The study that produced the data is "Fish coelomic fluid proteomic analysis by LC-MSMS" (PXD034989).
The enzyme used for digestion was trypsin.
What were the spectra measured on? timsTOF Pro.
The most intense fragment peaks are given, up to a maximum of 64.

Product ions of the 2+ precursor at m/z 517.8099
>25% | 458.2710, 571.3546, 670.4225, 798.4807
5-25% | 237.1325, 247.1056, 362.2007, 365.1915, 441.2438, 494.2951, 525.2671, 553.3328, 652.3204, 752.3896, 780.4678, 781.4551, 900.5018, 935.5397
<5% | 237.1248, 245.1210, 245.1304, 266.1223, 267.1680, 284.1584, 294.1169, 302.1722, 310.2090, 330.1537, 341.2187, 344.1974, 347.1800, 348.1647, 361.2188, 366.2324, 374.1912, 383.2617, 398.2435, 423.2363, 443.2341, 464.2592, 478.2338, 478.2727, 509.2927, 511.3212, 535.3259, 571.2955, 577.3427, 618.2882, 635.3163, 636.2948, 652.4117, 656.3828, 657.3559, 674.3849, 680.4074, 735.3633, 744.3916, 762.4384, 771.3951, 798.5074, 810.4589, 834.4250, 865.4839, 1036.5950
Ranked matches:
1) VHQVLPVSR, 99%
Modified residues: none; Theoretical neutral mass: 1033.6033 Da; Precursor mass error: +1.9 ppm; Share of listed intensity explained: 72%; Cleavages seen: 6 of 8; Observed mass: 1033.605 Da
Labelled peaks:
237.13	b2+
245.12	y2-NH3+
266.12	int. HQ
284.16	int. PVS
310.21	int. VLP
341.22	int. QVL
347.18	b3-H2O+
348.16	b3-NH3+
361.22	y3+
365.19	b3+
441.24	y4-NH3+
458.27	y4+
464.26	b4+
478.27	int. HQVL
509.29	parent-NH3++
571.35	y5+
577.34	b5+
652.41	y6-H2O+
656.38	b6-H2O+
670.42	y6+
780.47	y7-H2O+
781.46	y7-NH3+
798.48	y7+
935.54	y8+